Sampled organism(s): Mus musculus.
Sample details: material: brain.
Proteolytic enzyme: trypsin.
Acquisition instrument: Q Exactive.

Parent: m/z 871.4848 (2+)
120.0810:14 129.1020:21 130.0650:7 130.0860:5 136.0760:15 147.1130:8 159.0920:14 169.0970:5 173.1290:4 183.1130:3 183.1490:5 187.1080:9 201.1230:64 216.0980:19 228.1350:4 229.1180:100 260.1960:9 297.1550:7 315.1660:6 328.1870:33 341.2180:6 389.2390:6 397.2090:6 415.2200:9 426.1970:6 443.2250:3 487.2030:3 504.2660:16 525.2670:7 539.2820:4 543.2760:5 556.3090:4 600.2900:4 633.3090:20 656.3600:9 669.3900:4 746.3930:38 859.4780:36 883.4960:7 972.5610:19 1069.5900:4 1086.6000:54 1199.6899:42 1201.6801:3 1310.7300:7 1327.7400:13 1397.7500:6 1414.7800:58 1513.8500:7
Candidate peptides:
1) DLVSQLNLLLEDELK 99%
Formula: C77H132N18O27
Monoisotopic mass: 1740.9509 Da
Mass error: +2.4 ppm
Intensity explained: 88%
Observed mass: 1740.955 Da
Residues the ladder does not order: D1-L2
Explained peaks: 129.1020 y1-H2O, 130.0860 y1-NH3, 147.1130 y1, 169.0970 VS-H2O internal, 187.1080 VS internal, 201.1230 a2, 216.0980 SQ internal, 228.1350 LN internal, 229.1180 b2, 260.1960 y2, 297.1550 VSQ-H2O internal, 315.1660 VSQ internal, 328.1870 b3, 341.2180 LNL internal, 389.2390 y3, 397.2090 b4-H2O, 415.2200 b4, 443.2250 SQLN internal, 487.2030 LEDE internal, 504.2660 y4, 525.2670 b5-H2O, 543.2760 b5, 633.3090 y5, 656.3600 b6, 746.3930 y6, 859.4780 y7, 883.4960 b8, 972.5610 y8, 1086.6000 y9, 1199.6899 y10, 1310.7300 y11-NH3, 1327.7400 y11, 1397.7500 y12-NH3, 1414.7800 y12, 1513.8500 y13